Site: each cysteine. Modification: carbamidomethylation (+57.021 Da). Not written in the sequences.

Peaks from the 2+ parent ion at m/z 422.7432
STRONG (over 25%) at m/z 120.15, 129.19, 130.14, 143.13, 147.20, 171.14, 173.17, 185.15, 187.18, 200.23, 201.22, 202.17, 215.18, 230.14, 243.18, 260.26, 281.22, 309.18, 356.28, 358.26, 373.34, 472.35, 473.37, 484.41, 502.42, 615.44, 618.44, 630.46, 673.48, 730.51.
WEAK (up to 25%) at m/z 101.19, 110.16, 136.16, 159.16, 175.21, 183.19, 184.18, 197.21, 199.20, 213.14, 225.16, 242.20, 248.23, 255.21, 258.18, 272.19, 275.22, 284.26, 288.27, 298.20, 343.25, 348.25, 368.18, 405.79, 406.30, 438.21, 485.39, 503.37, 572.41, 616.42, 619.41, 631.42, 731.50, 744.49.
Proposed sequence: NDIEIIK (0.99)
Modified residues: none; Matched intensity: 35%; Protein match: Uncharacterized protein (Nmar_0752, A9A4F9); Location: 124-130; Organism: Nitrosopumilus maritimus
Peak identities: y4 (502.42); y1 (147.20); y2 (260.26); y1-18 (129.19); b4 (472.35); y3 (373.34); y5 (615.44); b2 (230.14); a2 (202.17); y6 (730.51); y4 isotope (503.37); b3 (343.25); y5 isotope (616.42); y2-18 (242.20); b2-17 (213.14); y6 isotope (731.50)

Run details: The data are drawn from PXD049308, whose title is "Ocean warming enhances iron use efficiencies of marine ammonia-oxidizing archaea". The sample material stems from Nitrosopumilus maritimus SCM1. The sample: strain: SCM1; material: whole cells; medium: trace metal clean medium with 1 mM ammonia. Proteolysis was carried out with trypsin. Spectra were acquired on Orbitrap Fusion. The fragment scans are low resolution (about ±0.5 m/z).